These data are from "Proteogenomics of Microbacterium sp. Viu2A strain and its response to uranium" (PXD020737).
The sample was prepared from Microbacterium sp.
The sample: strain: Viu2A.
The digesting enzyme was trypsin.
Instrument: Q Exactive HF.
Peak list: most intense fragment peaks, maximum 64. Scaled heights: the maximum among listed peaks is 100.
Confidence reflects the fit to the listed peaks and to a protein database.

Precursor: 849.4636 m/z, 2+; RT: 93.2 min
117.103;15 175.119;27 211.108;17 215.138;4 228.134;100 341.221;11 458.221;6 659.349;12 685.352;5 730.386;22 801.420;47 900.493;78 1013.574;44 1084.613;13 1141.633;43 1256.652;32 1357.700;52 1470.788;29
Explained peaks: [(175.119, "y1 +R"), (659.349, "y6"), (730.386, "y7 +A"), (801.420, "y8 +A"), (900.493, "y9 +V"), (1013.574, "y10 +I"), (1084.613, "y11 +A"), (1141.633, "y12 +G"), (1256.652, "y13 +D"), (1357.700, "y14 +T"), (1470.788, "y15 +I"), (228.134, "b2 +VQ"), (341.221, "b3 +I"), (685.352, "b7"), (211.108, "b2-NH3"), (215.138, "int. IT")]
Possible identities:
* VQITDGAIVAAANLADR | 0.99
PTMs: none
Formula: C72H124N22O25
Calculated mass: 1696.9108 Da
Precursor error: +1.1 ppm
Bond coverage: 11 of 16
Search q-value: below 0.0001
Observed mass: 1696.913 Da
Order taken from the database: V1-Q2, A12-D16